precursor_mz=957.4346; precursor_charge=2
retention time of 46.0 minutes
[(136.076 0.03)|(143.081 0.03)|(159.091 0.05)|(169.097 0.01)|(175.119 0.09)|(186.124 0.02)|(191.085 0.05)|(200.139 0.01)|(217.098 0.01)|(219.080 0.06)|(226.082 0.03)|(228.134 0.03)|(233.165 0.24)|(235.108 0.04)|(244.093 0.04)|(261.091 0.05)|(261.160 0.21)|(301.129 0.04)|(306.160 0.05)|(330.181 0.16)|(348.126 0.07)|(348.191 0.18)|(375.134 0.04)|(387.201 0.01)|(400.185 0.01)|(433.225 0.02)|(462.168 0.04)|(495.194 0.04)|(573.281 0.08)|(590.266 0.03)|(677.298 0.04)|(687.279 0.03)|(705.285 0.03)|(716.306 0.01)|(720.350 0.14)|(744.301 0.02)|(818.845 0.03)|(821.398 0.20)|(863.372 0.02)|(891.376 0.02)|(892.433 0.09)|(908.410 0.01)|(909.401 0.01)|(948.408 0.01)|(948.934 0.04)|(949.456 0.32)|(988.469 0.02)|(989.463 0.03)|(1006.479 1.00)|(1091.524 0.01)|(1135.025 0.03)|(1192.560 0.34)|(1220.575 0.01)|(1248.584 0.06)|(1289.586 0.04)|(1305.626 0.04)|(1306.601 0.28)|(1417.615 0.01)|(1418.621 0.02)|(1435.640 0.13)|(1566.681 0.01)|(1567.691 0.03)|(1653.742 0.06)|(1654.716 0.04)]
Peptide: LFSMENWGGATFD[Dehydrated]VAMR (strong)
PTMs: dehydration on D13
Molecular formula: C86H124N22O24S2
Calculated mass: 1912.8600 Da
Mass error: -2.8 ppm
Intensity explained: 84%
Cleavages seen: 13 of 16
Protein match: Pyruvate carboxylase, mitochondrial (PC, P11498)
Position in protein: 601-617
Organism: Homo sapiens
Observed mass: 1912.855 Da
Order not shown by the fragments: L1-F2, D13-A15
Explained peaks: y1 = 175.119, y2 = 306.160, y5 = 573.281, y6 = 720.350, y7 = 821.398, y8 = 892.433, y9 = 949.456, y10 = 1006.479, y11 = 1192.560, y12 = 1306.601, y13 = 1435.640, y14 = 1566.681, b2 = 261.160, b3 = 348.191, y10-H2O = 988.469, y13-NH3 = 1418.621, y15-NH3^2 = 818.845, b3-H2O = 330.181, b5-H2O = 590.266, b6-NH3 = 705.285, b7-NH3 = 891.376, a2 = 233.165, internal SM-CO = 191.085, internal FS-H2O = 217.098, internal SM = 219.080, internal EN-H2O = 226.082, internal FS = 235.108, internal EN = 244.093, internal ME = 261.091, internal NW = 301.129, internal MEN = 375.134, internal SMEN = 462.168, internal FSME = 495.194, immonium W = 159.091

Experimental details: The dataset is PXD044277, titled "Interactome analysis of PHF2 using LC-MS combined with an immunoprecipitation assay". The origin of the sample is Homo sapiens. Sample details: strain: HepG2; material: cells; genotype: overexpression of Flag/SBP-tagged PHF2; extract: streptavidin affinity pull-down; treatment: bait: Flag/SBP-PHF2. The digesting enzyme was trypsin. Fragment spectra were generated by HCD and measured on Q Exactive.